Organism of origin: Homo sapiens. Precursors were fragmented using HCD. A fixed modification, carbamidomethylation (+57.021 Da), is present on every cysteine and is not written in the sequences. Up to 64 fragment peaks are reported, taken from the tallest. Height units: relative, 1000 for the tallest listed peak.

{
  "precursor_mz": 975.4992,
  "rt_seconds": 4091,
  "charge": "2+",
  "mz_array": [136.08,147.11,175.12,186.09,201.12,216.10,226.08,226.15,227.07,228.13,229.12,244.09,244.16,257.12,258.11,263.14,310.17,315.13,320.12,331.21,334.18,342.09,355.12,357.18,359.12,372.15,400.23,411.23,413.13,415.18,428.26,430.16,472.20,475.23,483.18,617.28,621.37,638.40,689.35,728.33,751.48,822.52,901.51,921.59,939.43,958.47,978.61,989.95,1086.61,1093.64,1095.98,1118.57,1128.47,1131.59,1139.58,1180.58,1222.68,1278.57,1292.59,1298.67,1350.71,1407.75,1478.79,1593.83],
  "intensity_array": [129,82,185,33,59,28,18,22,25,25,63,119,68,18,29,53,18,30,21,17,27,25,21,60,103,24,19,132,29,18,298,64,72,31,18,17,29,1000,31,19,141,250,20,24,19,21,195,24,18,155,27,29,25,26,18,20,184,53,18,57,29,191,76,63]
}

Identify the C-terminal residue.
R, arginine.

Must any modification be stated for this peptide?
No.

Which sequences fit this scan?
1) IDQDAGQEDGVAIPLPGVR (0.99)

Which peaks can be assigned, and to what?
175.12 [y1+]; 186.09 [int. GQ]; 201.12 [a2+]; 216.10 [int. DQ-CO]; 228.13 [int. GVA]; 229.12 [b2+]; 244.09 [int. DQ]; 257.12 [int. AGQ]; 258.11 [int. QE]; 315.13 [int. QDA]; 331.21 [y3+]; 357.18 [b3+]; 359.12 [int. DQD]; 372.15 [int. QDAG]; 411.23 [y4-NH3+]; 428.26 [y4+]; 430.16 [int. DQDA]; 472.20 [b4+]; 621.37 [y6-NH3+]; 638.40 [y6+]; 751.48 [y7+]; 822.52 [y8+]; 921.59 [y9+]; 978.61 [y10+]; 1093.64 [y11+]; 1128.47 [b11+]; 1222.68 [y12+]; 1407.75 [y14+]; 1478.79 [y15+]; 1593.83 [y16+]

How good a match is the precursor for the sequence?
Using the theoretical m/z of 975.5000, one obtains an error of -0.8 ppm.